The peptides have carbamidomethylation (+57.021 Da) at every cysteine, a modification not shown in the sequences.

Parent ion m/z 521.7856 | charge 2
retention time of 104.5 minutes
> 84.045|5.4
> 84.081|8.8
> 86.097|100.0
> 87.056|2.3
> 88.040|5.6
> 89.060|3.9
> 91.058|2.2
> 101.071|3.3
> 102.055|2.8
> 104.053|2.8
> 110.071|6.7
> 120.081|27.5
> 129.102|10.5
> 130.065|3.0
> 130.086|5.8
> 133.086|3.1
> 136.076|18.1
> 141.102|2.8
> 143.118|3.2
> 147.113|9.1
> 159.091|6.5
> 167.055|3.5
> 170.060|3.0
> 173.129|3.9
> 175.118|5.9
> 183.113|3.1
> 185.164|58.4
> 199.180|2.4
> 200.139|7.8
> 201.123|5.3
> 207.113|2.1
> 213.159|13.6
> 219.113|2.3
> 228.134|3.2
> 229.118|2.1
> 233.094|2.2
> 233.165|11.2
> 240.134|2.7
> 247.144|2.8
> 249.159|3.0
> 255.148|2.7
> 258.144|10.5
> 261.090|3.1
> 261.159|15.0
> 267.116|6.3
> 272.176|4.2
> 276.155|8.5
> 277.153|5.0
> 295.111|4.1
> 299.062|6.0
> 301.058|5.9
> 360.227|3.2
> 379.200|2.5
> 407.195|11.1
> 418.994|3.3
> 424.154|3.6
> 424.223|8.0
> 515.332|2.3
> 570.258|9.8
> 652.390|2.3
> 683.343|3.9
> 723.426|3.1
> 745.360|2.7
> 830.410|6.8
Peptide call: LVFLYMEK, confident, 99%
Modifications: none | Calculated monoisotopic mass: 1041.5569 Da | Explained intensity: 75% | Cleavages seen: 6 of 7 | Organism: Homo sapiens | Observed mass: 1041.557 Da | Specificity: one end was not made by the enzyme
Fragment annotation:
> 84.045|5.4 "imm. E-H2O"
> 84.081|8.8 "imm. K-NH3"
> 86.097|100.0 "imm. L/I"
> 87.056|2.3 "?"
> 88.040|5.6 "?"
> 89.060|3.9 "?"
> 91.058|2.2 "?"
> 101.071|3.3 "?"
> 102.055|2.8 "imm. E"
> 104.053|2.8 "imm. M"
> 110.071|6.7 "?"
> 120.081|27.5 "imm. F"
> 129.102|10.5 "y1-H2O"
> 130.065|3.0 "?"
> 130.086|5.8 "y1-NH3"
> 133.086|3.1 "?"
> 136.076|18.1 "imm. Y"
> 141.102|2.8 "?"
> 143.118|3.2 "?"
> 147.113|9.1 "y1"
> 159.091|6.5 "?"
> 167.055|3.5 "?"
> 170.060|3.0 "?"
> 173.129|3.9 "?"
> 175.118|5.9 "?"
> 183.113|3.1 "?"
> 185.164|58.4 "a2"
> 199.180|2.4 "?"
> 200.139|7.8 "?"
> 201.123|5.3 "?"
> 207.113|2.1 "?"
> 213.159|13.6 "b2"
> 219.113|2.3 "?"
> 228.134|3.2 "?"
> 229.118|2.1 "?"
> 233.094|2.2 "ME-CO internal"
> 233.165|11.2 "FL-CO internal"
> 240.134|2.7 "?"
> 247.144|2.8 "VF internal"
> 249.159|3.0 "LY-CO internal"
> 255.148|2.7 "?"
> 258.144|10.5 "y2-H2O"
> 261.090|3.1 "ME internal"
> 261.159|15.0 "FL internal"
> 267.116|6.3 "YM-CO internal"
> 272.176|4.2 "?"
> 276.155|8.5 "y2"
> 277.153|5.0 "LY internal"
> 295.111|4.1 "YM internal"
> 299.062|6.0 "?"
> 301.058|5.9 "?"
> 360.227|3.2 "b3"
> 379.200|2.5 "?"
> 407.195|11.1 "y3"
> 418.994|3.3 "?"
> 424.154|3.6 "YME internal"
> 424.223|8.0 "FLY internal"
> 515.332|2.3 "?"
> 570.258|9.8 "y4"
> 652.390|2.3 "?"
> 683.343|3.9 "y5"
> 723.426|3.1 "?"
> 745.360|2.7 "?"
> 830.410|6.8 "y6"

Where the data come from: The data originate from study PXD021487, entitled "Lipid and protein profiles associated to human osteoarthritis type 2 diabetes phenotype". Species: Homo sapiens. Sample details: material: cartilage tissue; clinical group: osteoarthritis; extract: tryptic peptide digest. Proteolysis: trypsin. The instrument was Q Exactive, and the fragmentation method was HCD.